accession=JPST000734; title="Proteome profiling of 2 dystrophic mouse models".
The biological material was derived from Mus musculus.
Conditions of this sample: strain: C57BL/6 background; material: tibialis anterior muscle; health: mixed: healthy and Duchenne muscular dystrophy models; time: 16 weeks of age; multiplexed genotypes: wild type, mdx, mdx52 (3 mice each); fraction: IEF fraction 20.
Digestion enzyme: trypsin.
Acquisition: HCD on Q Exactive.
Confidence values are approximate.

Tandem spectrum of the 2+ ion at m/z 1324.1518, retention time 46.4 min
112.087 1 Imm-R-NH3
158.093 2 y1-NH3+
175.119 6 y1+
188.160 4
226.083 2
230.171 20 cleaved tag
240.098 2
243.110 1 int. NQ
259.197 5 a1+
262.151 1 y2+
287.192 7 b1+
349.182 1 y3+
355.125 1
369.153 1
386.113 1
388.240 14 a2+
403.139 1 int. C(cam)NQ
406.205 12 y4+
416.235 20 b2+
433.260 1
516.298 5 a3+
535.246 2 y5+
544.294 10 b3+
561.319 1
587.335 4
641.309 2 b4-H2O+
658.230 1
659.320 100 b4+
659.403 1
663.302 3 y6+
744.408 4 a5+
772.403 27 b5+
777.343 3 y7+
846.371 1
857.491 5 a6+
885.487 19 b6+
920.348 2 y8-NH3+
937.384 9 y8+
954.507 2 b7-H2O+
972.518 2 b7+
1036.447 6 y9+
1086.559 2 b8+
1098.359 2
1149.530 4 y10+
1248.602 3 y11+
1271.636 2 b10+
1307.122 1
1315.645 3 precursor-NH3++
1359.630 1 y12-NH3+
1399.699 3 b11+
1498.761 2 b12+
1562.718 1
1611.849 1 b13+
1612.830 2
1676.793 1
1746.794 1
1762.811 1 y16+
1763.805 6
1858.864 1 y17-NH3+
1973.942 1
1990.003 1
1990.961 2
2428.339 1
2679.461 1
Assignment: (tmt)-GEQDLISNGQQVLVC(cam)NQEGSSR (99%)
Precursor mass error: +0.8 ppm | Matched intensity: 88% | Backbone bonds with an ion: 20 of 21 | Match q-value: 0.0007 | From protein: ATP-dependent (S)-NAD(P)H-hydrate dehydratase (Naxd, Q9CZ42) | Position in protein: 243-264 | Taxon: Mus musculus | Measured neutral mass: 2646.289 Da | Order taken from the database: G9-Q10